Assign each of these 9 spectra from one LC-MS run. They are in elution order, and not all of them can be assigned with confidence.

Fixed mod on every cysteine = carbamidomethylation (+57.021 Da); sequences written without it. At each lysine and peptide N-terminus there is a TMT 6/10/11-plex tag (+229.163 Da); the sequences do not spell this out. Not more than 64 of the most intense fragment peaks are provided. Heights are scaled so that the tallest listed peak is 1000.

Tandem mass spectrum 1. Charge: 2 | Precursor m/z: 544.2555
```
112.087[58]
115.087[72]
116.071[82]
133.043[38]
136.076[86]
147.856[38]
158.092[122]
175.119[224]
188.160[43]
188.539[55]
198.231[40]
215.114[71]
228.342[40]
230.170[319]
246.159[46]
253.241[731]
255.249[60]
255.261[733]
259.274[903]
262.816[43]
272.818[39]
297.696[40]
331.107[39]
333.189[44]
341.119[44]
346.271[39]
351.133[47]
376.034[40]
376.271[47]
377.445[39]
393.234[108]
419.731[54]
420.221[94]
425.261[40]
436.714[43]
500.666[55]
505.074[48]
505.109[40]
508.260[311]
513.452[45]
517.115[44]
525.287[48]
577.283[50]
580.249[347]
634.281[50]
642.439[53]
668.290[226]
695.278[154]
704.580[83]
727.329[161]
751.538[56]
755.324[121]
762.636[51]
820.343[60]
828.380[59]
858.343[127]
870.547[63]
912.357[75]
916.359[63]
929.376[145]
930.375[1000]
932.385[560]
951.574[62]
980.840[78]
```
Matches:
1. YDCSTGR (confidence 0.70)
2. something unlisted (confidence 0.30)
Annotation: y5 = 580.249, whole tag = 230.170, b2 = 508.260, b3 = 668.290, y1 = 175.119, a4 = 727.329, y6 = 695.278, y1-NH3 = 158.092, b4 = 755.324, b1 = 393.234, y4 = 420.221, immonium Y = 136.076, y2-NH3 = 215.114, immonium R-NH3 = 112.087, y3 = 333.189, immonium C(cam) = 133.043

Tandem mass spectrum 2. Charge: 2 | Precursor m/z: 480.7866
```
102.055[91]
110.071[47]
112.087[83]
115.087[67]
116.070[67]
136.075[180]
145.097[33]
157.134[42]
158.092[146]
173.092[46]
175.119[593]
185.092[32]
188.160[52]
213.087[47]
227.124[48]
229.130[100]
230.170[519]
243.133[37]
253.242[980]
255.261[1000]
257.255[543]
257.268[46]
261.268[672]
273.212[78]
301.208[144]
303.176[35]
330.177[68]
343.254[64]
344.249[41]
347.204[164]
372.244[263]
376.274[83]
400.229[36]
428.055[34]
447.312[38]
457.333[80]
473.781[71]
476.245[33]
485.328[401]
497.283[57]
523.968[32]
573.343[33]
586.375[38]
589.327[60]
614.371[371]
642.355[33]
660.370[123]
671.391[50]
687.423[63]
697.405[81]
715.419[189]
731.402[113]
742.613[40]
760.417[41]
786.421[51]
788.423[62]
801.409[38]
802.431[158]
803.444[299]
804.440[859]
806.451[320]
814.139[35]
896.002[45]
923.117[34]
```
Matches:
1. AAIETAR (confidence 0.95)
Molecular formula: C38[13C]4H74N11[15N]O13 | Mass error: -1.7 ppm
Annotation: y1 = 175.119, whole tag = 230.170, b3 = 485.328, b4 = 614.371, b2 = 372.244, b5 = 715.419, y3 = 347.204, y1-NH3 = 158.092, b1 = 301.208, y6 = 660.370, y2-NH3 = 229.130, immonium E = 102.055, immonium R-NH3 = 112.087, b5-H2O = 697.405, a3 = 457.333, a1 = 273.212, y3-NH3 = 330.177, a5 = 687.423, y5 = 589.327, a2 = 344.249, a4 = 586.375, y4 = 476.245, y6-H2O = 642.355

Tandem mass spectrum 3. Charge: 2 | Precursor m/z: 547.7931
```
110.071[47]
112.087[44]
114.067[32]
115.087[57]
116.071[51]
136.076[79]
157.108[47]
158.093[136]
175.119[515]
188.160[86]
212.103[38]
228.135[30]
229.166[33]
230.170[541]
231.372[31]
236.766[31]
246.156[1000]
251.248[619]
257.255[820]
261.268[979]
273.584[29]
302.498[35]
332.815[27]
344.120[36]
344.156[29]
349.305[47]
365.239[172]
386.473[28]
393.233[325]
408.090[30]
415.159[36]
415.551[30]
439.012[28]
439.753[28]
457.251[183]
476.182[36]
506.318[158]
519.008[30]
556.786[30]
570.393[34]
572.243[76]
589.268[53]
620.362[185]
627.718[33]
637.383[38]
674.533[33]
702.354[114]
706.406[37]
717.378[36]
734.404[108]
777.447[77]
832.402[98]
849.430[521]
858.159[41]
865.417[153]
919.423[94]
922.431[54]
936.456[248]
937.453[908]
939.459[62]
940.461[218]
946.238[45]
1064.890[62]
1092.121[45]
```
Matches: no peptide assigned

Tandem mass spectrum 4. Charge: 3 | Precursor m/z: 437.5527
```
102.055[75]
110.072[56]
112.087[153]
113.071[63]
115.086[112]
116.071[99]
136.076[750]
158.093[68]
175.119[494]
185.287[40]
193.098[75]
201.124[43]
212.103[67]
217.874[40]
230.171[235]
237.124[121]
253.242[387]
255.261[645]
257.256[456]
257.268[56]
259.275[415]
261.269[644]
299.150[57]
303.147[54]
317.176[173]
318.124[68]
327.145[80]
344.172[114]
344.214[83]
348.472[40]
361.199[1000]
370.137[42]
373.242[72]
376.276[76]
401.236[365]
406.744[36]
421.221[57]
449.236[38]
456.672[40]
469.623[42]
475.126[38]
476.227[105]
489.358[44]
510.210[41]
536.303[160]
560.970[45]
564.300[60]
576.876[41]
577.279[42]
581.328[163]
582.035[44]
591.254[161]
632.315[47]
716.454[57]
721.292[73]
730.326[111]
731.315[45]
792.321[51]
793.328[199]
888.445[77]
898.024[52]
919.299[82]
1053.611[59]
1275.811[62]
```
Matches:
1. GGGYRDDWR (confidence 0.98)
Molecular formula: C54[13C]4H84N17[15N]O17 | Mass error: -0.3 ppm
Annotation: y2 = 361.199, immonium Y = 136.076, y1 = 175.119, b3 = 401.236, whole tag = 230.171, y4 = 591.254, a4 = 536.303, immonium R-NH3 = 112.087, y2-NH3 = 344.172, y5-NH3 = 730.326, y3 = 476.227, b2 = 344.214, a3 = 373.242, y1-NH3 = 158.093, b4 = 564.300

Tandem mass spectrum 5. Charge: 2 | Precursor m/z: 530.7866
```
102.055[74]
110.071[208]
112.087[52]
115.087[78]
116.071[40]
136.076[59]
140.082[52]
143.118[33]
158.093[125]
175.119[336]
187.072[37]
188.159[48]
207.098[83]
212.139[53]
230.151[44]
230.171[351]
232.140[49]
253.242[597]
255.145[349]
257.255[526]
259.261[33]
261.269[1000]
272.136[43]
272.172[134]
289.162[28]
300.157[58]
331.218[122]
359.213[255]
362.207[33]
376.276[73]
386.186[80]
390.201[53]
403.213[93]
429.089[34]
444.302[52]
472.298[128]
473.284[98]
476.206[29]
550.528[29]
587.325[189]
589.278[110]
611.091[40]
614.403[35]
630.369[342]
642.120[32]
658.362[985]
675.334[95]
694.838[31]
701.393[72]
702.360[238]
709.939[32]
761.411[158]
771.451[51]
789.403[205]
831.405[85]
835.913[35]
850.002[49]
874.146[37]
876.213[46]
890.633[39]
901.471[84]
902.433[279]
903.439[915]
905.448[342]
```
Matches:
1. EIGEMPR (confidence 0.55)
2. something unlisted (confidence 0.45)
Annotation: b4 = 658.362, whole tag = 230.171, y2-NH3 = 255.145, a4 = 630.369, y1 = 175.119, b1 = 359.213, y6 = 702.360, b5 = 789.403, a5 = 761.411, y2 = 272.172, b2 = 472.298, y1-NH3 = 158.093, a1 = 331.218, y5 = 589.278, y3 = 403.213, y3-NH3 = 386.186, immonium E = 102.055, int. IGE = 300.157, immonium R-NH3 = 112.087, a2 = 444.302

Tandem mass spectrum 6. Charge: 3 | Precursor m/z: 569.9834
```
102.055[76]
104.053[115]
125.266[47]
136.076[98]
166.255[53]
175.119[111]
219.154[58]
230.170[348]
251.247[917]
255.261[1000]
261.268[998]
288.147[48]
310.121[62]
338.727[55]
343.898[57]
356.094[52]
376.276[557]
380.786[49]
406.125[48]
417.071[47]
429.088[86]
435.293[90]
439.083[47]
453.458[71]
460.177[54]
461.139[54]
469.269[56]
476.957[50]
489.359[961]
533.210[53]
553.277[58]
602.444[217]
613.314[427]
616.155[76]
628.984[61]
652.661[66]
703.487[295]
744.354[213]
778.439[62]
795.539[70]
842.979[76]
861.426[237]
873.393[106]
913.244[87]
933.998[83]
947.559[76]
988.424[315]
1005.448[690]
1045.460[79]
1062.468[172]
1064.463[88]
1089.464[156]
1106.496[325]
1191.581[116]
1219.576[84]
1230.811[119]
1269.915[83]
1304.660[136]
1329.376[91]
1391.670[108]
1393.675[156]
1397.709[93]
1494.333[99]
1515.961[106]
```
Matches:
1. ERDMEDTILK (confidence 0.80)
2. something unlisted (confidence 0.20)
Annotation: y2 = 489.359, b6 = 1005.448, y1 = 376.276, b3-NH3 = 613.314, whole tag = 230.170, b7 = 1106.496, b6-NH3 = 988.424, y4 = 703.487, y3 = 602.444, b4-NH3 = 744.354, b7-NH3 = 1089.464, a8 = 1191.581, immonium M = 104.053, b5-NH3 = 873.393, b8 = 1219.576, immonium E = 102.055, y6 = 947.559

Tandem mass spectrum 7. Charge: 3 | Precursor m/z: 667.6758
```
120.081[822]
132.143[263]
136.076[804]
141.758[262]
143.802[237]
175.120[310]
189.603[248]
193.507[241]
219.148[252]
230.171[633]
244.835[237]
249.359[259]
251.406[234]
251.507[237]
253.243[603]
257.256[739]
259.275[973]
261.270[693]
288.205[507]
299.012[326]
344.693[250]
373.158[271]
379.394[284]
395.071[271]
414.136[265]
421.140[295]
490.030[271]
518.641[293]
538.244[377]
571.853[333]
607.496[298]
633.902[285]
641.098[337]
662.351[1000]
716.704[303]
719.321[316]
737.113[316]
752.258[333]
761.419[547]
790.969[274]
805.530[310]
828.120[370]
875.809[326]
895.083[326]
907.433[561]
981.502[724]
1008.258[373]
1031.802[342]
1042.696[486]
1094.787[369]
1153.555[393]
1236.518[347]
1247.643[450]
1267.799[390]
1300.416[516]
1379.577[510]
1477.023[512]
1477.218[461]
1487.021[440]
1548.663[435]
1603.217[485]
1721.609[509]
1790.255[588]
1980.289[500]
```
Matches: not identified

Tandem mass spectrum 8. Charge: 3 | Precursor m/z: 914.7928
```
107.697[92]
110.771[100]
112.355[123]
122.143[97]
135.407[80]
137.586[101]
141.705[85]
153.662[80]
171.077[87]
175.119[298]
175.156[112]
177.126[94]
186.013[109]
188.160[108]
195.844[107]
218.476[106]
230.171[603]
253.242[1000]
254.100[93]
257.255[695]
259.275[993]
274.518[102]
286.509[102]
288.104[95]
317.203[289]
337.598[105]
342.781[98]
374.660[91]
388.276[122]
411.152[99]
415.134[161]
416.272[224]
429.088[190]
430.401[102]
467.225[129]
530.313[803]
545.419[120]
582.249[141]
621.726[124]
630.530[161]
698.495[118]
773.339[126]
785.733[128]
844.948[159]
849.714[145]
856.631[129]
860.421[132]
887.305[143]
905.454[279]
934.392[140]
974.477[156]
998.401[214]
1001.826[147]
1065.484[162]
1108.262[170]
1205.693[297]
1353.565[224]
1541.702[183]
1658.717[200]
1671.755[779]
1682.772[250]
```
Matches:
1. SVNPYDCVEEDVKVTSSAER (confidence 0.90)
Molecular formula: C110[13C]8H190N28[15N]2O42S | Mass error: -0.7 ppm
Annotation: b3 = 530.313, whole tag = 230.171, y1 = 175.119, y9 = 1205.693, b1 = 317.203, b6 = 905.454, b2 = 416.272, b7 = 1065.484, a2 = 388.276

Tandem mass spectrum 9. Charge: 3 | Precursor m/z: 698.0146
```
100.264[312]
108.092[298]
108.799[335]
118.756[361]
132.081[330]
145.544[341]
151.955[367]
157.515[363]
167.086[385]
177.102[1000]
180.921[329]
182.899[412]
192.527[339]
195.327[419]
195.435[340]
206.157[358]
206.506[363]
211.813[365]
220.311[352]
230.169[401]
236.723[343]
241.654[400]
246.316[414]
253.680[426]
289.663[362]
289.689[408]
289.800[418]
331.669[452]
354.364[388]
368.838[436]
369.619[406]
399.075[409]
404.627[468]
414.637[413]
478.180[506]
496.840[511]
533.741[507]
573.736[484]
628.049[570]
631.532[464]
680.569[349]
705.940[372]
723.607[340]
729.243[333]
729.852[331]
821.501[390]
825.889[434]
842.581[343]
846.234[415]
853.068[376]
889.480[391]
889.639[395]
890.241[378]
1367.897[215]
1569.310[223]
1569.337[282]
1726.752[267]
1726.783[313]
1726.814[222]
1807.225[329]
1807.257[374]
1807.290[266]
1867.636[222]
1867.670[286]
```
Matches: not identified

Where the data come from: This one is from Mytilus galloprovincialis. Conditions of this sample: run type: fraction series; material: gills; mixed conditions: control, solvent control (acetone) and TDCPP 10 µg/L at 7 and 28 days; extract: high pH reversed-phase peptide fraction; fraction: fraction 2. Digestion: trypsin. Run on LTQ Orbitrap Elite.